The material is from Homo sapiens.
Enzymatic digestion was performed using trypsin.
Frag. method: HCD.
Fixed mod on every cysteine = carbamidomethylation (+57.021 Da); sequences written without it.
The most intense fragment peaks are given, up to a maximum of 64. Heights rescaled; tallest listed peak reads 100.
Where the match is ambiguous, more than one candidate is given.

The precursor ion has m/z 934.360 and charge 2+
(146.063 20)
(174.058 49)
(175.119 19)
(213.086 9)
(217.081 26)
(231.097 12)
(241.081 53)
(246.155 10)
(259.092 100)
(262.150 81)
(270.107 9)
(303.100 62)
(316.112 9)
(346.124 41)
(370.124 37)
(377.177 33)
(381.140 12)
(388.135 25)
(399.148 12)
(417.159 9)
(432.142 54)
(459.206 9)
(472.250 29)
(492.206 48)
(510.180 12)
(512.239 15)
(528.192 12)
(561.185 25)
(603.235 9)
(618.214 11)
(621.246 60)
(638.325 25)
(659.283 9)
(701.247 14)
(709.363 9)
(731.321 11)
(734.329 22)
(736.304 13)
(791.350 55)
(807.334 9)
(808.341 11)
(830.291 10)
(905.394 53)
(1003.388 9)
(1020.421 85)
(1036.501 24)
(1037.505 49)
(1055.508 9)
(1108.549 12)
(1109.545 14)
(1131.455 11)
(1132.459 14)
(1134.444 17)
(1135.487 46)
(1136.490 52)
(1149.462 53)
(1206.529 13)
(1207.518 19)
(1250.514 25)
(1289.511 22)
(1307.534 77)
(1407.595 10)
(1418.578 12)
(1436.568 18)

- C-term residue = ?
  R, arginine.

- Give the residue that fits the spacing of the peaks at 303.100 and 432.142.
  Spacing 129.042 -> glutamate (E), residue mass 129.043.

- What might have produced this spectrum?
  [Acetyl]-MEEEGTEDNGLEDDSR (99%)

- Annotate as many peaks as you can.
  a1 = 146.063 | b1 = 174.058 | y1 = 175.119 | internal TE-H2O = 213.086 | internal TE = 231.097 | internal EE-H2O = 241.081 | internal EE = 259.092 | y2 = 262.150 | b2 = 303.100 | internal EEG = 316.112 | internal TED = 346.124 | internal EEE-H2O = 370.124 | y3 = 377.177 | internal EEE = 388.135 | internal EEGT = 417.159 | b3 = 432.142 | y4 = 492.206 | b4 = 561.185 | y5-H2O = 603.235 | y5 = 621.246 | b6-H2O = 701.247 | y6 = 734.329 | y7 = 791.350 | b7-H2O = 830.291 | y8 = 905.394 | y9-NH3 = 1003.388 | y9 = 1020.421 | y10-H2O = 1131.455 | y10-H2O isotope = 1132.459 | y10 = 1149.462 | y11 = 1250.514 | y12-H2O = 1289.511 | y12 = 1307.534 | y13 = 1436.568

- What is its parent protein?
  Scaffold attachment factor B2 (SAFB2, Q14151), residues 95 to 110.

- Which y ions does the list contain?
  y1, y2, y3, y4, y5, y6, y7, y8, y9, y10, y11, y12 and y13.

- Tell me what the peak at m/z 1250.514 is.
  m/z 1250.514 is labelled y11, which refers to the last 11 residues (TEDNGLEDDSR), charge 1+.

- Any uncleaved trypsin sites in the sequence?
  Zero.